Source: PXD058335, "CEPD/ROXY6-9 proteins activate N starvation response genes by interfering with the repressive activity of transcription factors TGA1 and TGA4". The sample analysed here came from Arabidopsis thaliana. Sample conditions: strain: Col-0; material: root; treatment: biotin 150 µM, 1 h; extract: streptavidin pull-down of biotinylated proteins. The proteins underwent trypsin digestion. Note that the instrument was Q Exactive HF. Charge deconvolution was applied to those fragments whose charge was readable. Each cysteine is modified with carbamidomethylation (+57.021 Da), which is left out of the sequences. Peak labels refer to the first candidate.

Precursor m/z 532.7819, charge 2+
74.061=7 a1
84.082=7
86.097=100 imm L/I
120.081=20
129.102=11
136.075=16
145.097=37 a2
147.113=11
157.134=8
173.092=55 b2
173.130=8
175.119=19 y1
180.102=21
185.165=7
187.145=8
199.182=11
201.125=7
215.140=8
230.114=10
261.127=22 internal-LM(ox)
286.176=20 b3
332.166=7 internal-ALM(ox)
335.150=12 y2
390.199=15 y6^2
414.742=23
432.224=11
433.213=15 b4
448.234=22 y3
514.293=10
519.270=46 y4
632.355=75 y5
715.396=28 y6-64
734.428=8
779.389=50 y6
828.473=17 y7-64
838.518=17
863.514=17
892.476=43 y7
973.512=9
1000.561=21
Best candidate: TALM(ox)LALCR [99%]
Modifications: oxidation on M4
Molecular formula: C44H81N13O13S2
Mass error: -2.4 ppm
Intensity explained: 69%
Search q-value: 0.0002
Precursor neutral mass: 1063.549 Da
Order not shown by the fragments: T1-A2